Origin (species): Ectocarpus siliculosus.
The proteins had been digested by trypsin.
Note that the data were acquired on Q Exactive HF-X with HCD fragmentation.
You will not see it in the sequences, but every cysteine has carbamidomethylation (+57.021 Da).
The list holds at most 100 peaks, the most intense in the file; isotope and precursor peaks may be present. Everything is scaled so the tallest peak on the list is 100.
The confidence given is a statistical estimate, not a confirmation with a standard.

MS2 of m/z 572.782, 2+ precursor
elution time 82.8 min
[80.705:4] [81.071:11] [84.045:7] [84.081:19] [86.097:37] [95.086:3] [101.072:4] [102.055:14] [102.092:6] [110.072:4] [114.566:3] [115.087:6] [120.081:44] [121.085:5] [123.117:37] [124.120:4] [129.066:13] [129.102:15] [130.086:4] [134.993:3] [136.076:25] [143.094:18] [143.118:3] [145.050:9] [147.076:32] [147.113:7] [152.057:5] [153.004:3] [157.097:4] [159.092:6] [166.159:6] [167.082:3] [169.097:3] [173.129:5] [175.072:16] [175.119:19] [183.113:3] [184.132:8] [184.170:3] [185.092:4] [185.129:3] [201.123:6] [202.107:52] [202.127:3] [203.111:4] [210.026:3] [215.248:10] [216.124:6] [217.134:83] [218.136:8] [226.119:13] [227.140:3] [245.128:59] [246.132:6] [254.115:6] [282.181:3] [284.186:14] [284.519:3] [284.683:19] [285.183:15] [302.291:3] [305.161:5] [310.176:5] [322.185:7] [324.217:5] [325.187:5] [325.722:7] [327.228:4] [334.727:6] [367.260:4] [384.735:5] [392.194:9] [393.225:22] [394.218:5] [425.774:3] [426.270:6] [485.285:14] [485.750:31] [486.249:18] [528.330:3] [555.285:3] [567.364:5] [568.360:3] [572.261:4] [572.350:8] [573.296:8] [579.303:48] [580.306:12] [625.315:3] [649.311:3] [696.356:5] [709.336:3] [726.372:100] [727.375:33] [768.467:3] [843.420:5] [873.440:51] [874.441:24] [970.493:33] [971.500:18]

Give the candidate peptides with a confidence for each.
SSPFFWAFR [99%]

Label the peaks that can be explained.
120.081 F immonium, 121.085 F immonium iso1, 147.076 a2, 159.092 W immonium, 175.072 b2, 175.119 y1, 254.115 b3-18, 305.161 y2-17, 322.185 y2, 392.194 internal-PFF, 393.225 y3, 485.750 y7^2+, 486.249 y7^2+ iso1, 579.303 y4, 580.306 y4 iso1, 649.311 internal-PFFWA, 726.372 y5, 727.375 y5 iso1, 873.440 y6, 874.441 y6 iso1, 970.493 y7, 971.500 y7 iso1

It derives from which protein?
Plastid lipid-associated protein/fibrillin conserved domain-containing protein (Esi_0035_0130, D7FYX5), residues 174 to 182.

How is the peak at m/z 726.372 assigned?
The ion observed at m/z 726.372 is y5. It represents the last 5 residues (FWAFR), charge 1+.

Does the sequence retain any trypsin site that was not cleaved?
No missed sites.